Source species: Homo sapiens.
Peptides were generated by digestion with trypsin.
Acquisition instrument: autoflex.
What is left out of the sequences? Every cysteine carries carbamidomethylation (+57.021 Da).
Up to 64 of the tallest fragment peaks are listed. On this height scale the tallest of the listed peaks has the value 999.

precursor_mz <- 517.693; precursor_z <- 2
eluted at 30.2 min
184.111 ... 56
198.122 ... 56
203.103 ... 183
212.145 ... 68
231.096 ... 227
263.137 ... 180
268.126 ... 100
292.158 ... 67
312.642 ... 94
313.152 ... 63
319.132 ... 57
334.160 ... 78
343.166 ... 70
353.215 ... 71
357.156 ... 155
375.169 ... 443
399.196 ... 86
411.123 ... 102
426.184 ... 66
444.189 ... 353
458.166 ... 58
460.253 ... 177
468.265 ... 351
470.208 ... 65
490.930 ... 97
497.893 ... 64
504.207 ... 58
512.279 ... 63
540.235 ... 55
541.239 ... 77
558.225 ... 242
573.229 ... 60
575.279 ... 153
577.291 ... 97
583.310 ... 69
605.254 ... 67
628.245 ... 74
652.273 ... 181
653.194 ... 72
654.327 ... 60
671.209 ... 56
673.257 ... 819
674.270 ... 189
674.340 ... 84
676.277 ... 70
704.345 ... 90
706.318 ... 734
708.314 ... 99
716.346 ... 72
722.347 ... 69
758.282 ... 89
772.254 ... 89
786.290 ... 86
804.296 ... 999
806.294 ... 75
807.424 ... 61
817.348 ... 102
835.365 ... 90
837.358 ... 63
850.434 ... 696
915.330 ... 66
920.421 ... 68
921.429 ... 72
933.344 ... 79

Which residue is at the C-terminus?
Phenylalanine, written F.

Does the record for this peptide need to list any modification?
Yes. Reportable: phosphorylation on S6.

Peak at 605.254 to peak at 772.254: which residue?
Gap 167.000: serine (S) with phosphorylation, residue mass 166.998.

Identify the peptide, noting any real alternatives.
1. TEMDKS[Phospho]PF (confidence 0.99)

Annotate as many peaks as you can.
| m/z | ion |
|---|---|
| 203.103 | a2 |
| 231.096 | b2 |
| 263.137 | y2 |
| 375.169 | int(MDK) |
| 411.123 | int(DKS[Phospho]) |
| 458.166 | y7-H2O++ |
| 460.253 | y4-H3PO4 |
| 504.207 | int(EMDK) |
| 558.225 | y4 |
| 575.279 | y5-H3PO4 |
| 605.254 | b5 |
| 673.257 | y5 |
| 674.270 | b6-H3PO4 |
| 706.318 | y6-H3PO4 |
| 772.254 | b6 |
| 786.290 | y6-H2O |
| 804.296 | y6 |
| 835.365 | y7-H3PO4 |
| 915.330 | y7-H2O |
| 933.344 | y7 |

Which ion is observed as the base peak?
The signal at m/z 804.296 corresponds to y6, namely the last 6 residues (MDKSPF), charge 1+.

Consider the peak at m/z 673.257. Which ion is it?
The peak at m/z 673.257 belongs to y5, i.e. the last 5 residues (DKSPF), charge 1+.

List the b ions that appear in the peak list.
b2, b5 and b6.